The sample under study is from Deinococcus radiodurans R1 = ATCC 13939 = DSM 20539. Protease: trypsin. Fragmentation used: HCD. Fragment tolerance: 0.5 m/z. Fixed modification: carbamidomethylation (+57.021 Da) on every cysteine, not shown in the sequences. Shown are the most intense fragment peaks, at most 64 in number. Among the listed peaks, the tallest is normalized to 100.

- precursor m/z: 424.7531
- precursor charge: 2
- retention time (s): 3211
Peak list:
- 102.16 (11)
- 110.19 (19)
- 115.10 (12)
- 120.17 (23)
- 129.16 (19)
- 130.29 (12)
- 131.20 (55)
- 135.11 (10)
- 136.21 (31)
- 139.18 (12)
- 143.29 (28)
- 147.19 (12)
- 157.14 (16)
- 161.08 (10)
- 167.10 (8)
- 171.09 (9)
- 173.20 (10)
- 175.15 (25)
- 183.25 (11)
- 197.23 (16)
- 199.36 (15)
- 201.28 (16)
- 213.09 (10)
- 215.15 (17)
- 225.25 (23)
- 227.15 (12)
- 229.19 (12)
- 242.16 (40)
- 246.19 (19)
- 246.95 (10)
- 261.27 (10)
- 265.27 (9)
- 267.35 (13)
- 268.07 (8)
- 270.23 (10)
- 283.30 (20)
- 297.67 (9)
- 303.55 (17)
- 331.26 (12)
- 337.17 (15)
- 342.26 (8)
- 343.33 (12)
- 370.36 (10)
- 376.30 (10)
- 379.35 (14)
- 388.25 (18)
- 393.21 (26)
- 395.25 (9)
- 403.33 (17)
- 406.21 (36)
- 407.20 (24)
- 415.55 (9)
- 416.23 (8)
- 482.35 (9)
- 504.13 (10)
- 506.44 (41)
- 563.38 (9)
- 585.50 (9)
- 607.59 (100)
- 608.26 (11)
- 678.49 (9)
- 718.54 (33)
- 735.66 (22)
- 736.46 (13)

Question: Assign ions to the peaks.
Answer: 175.15 [y1+] | 246.19 [y2+] | 393.21 [y3+] | 506.44 [y4+] | 607.59 [y5+] | 242.16 [b2+] | 343.33 [b3+] | 157.14 [y1-H2O+] | 229.19 [y2-NH3+] | 225.25 [b2-NH3+] | 120.17 [imm. F]

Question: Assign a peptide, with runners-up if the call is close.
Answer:
1. LQTLFAR (confidence 99%)

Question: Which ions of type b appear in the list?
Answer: b2 and b3.

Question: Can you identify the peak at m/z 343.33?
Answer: The annotation at m/z 343.33 is b3+, which stands for the first 3 residues (LQT), charge 1+.

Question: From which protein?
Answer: Cobyrinate a,c-diamide synthase (cbiA, Q9RZV2), residues 71 to 77.